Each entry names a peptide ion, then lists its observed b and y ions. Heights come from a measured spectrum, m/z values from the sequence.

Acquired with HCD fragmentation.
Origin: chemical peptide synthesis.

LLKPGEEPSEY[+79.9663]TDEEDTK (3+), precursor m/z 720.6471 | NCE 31
147.113	150	y1
227.175	240	b2
248.160	480	y2
355.270	40	b3
363.187	190	y3
492.230	220	y4
621.273	250	y5
697.256	999	y11(2+)
736.300	360	y6
767.430	480	b7
837.347	480	y7
903.336	729	y15(2+)
951.515	60	b9
967.383	470	y16(2+)
1023.925	150	y17(2+)
1080.377	390	y8
1209.419	120	y9
1296.452	190	y10
1393.504	210	y11

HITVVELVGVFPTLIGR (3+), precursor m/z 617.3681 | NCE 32
175.119	30	y1
232.140	40	y2
251.150	60	b2
328.708	240	y6(2+)
340.192	40	b6(2+)
345.224	50	y3
352.198	30	b3
396.734	140	b7(2+)
402.242	100	y7(2+)
446.269	90	b8(2+)
451.266	70	b4
458.309	60	y4
474.779	90	b9(2+)
524.313	20	b10(2+)
550.335	120	b5
559.356	120	y5
656.409	999	y6
679.377	519	b6
792.461	410	b7
803.477	450	y7
891.530	80	b8
902.546	80	y8
948.551	330	b9
959.567	440	y9
1047.620	80	b10
1058.636	60	y10
1194.688	10	b11

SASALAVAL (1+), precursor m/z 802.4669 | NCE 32
132.102	39	y1
159.076	130	b2
203.139	208	y2
246.108	169	b3
302.207	52	y3
317.146	467	b4
430.230	493	b5
501.267	999	b6
600.335	260	b7
671.372	91	b8

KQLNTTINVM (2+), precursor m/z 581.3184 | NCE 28
150.058	464	y1
249.127	373	y2
257.161	20	b2
293.171	81	b5(2+)
343.695	61	b6(2+)
363.170	71	y3
370.245	101	b3
400.237	50	b7(2+)
457.259	283	b8(2+)
476.254	50	y4
484.288	121	b4
506.793	313	b9(2+)
585.336	71	b5
686.383	333	b6
799.467	414	b7
913.510	999	b8
1012.579	252	b9

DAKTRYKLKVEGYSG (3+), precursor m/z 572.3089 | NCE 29
163.071	150	y2
187.071	20	b2
552.830	10	b9(2+)
572.315	999	b5
602.364	20	b10(2+)
666.885	30	b11(2+)
695.396	40	b12(2+)
700.880	30	y12(2+)
764.928	30	y13(2+)
776.928	210	b13(2+)
820.444	30	b14(2+)

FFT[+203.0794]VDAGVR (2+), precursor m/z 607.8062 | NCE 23
175.119	30	y1
295.144	999	b2
331.209	40	y3
402.246	490	y4
517.273	509	y5
599.271	50	b3
616.341	549	y6
920.468	230	y7

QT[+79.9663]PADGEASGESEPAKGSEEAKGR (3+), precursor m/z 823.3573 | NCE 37
175.119	70	y1
232.140	80	y2
310.080	230	b2
431.272	130	y4
481.257	210	y9(2+)
560.315	100	y5
565.302	579	y11(2+)
629.823	80	y12(2+)
673.339	190	y13(2+)
737.860	70	y14(2+)
766.371	210	y15(2+)
776.390	110	y7
809.887	310	y16(2+)
833.411	859	y8
845.406	470	y17(2+)
909.927	120	y18(2+)
938.438	500	y19(2+)
961.506	220	y9
995.951	290	y20(2+)
1031.470	300	y21(2+)
1032.543	170	y10
1079.996	400	y22(2+)
1129.596	999	y11
1258.639	80	y12
1345.671	170	y13
1531.735	60	y15
1618.767	80	y16

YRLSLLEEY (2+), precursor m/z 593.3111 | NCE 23
182.081	999	y1
311.124	220	y2
320.172	50	b2
373.732	40	b6(2+)
433.256	20	b3
438.253	160	b7(2+)
440.166	110	y3
502.774	310	b8(2+)
520.288	50	b4
553.250	50	y4
633.372	230	b5
666.334	20	y5
746.456	569	b6
866.451	30	y7
875.499	919	b7
1004.541	979	b8